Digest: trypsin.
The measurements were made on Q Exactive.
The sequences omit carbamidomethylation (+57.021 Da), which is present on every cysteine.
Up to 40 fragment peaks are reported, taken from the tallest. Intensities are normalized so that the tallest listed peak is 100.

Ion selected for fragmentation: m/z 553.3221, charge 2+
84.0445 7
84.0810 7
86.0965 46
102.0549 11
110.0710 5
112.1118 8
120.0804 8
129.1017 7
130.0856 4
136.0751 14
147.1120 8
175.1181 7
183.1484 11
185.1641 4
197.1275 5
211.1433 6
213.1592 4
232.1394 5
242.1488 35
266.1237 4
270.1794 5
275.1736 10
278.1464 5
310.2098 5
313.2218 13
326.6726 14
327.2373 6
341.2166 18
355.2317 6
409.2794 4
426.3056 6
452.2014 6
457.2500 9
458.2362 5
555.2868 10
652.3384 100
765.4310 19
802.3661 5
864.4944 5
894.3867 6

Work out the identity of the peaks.
84.0445 -> immonium E-H2O; 86.0965 -> immonium L/I; 102.0549 -> immonium E; 175.1181 -> y1; 183.1484 -> internal LP-CO; 185.1641 -> internal LV-CO; 211.1433 -> internal LP; 213.1592 -> internal LV; 232.1394 -> y2; 242.1488 -> b3; 270.1794 -> internal GLV; 278.1464 -> y5++; 310.2098 -> internal VLP; 313.2218 -> a4; 326.6726 -> y6++; 341.2166 -> b4; 458.2362 -> y4; 555.2868 -> y5; 652.3384 -> y6; 864.4944 -> y8

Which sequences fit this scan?
#1 AGLVLPPPEGR	almost certain

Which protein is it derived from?
V-type proton ATPase subunit a (TCIRG1, A0A8C0S1E8), residues 75 to 85.

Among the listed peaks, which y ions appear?
y1, y2, y4, y5, y6 and y8.

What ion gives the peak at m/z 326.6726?
The peak at m/z 326.6726 is y6++: the last 6 residues (PPPEGR), charge 2+.

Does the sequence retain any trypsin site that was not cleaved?
No.